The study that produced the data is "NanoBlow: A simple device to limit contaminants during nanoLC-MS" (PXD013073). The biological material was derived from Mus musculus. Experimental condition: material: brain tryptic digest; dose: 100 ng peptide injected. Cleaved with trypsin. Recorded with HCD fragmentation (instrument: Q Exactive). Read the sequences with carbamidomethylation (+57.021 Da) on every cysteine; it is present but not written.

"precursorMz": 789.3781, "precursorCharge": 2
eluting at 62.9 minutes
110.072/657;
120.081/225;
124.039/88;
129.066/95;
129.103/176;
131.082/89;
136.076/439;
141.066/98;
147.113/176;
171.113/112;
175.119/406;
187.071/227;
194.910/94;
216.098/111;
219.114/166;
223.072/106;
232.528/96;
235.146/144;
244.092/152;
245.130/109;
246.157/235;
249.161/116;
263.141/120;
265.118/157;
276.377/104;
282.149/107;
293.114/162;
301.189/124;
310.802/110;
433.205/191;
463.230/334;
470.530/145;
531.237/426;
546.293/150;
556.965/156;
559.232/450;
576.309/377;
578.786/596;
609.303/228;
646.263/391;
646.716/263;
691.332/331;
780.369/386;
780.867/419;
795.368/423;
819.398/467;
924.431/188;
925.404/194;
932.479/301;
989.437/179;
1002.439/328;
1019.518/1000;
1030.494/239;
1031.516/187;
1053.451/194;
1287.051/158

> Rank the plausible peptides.
(pyro)-QFYHSIQDLSGGSR
ID confidence: 99%
Alternatives: none in contention

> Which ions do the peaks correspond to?
175.119,y(1)
463.230,y(5)
576.309,y(6)
691.332,y(7)
819.398,y(8)
932.479,y(9)
1019.518,y(10)
578.786,y(11) 2+
559.232,b(4)
646.263,b(5)
1002.439,b(8)
531.237,a(4)
780.369,p-H2O 2+
780.867,p-NH3 2+
216.098,internal QD-CO
244.092,internal QD
110.072,immonium H
120.081,immonium F
136.076,immonium Y

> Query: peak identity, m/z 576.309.
m/z 576.309 is due to y(6), that is, the last 6 residues (LSGGSR), charge 1+.

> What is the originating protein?
Serine/threonine-protein kinase A-Raf (Araf, P04627), residues 153 to 166.